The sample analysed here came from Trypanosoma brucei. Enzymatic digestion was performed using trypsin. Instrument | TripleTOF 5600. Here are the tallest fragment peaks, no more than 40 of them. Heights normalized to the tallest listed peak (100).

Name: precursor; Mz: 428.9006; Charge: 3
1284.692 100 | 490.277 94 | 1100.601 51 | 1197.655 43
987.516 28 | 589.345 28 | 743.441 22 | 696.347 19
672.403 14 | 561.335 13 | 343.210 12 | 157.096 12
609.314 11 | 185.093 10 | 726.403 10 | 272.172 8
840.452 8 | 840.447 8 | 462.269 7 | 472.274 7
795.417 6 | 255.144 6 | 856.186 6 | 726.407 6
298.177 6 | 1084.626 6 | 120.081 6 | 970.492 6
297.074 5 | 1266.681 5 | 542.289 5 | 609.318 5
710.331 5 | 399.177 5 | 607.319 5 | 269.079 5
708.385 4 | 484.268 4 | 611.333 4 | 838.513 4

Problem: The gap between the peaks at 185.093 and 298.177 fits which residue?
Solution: Spacing 113.084 -> leucine or isoleucine (L/I), residue mass 113.084.

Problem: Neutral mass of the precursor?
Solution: The expression (m/z − 1.00728) × 3 evaluates to 1283.680 Da.

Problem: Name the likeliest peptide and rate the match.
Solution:
* SPLFNHVFAPR (99%)

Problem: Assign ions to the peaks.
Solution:
immonium F 120.08
a2 157.10
b2 185.09
y2-NH3 255.14
y2 272.17
b3 298.18
y3 343.21
internal FNH 399.18
y4 490.28
y9-NH3++ 542.29
y5 589.35
internal PLFNH 609.31
b6 696.35
internal PLFNHV 708.39
y6 726.40
b7 795.42
y7 840.45
y8-NH3 970.49
y8 987.52
y9 1100.60
y10 1197.66
precursor 1284.69

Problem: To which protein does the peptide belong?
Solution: Uncharacterized protein (Tb08.26N11.420, Q581Y7), residues 451 to 461.

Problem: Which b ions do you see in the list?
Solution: b2, b3, b6 and b7.

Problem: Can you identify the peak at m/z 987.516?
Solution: The ion y8 gives the peak at m/z 987.516; it corresponds to the last 8 residues (FNHVFAPR), charge 1+.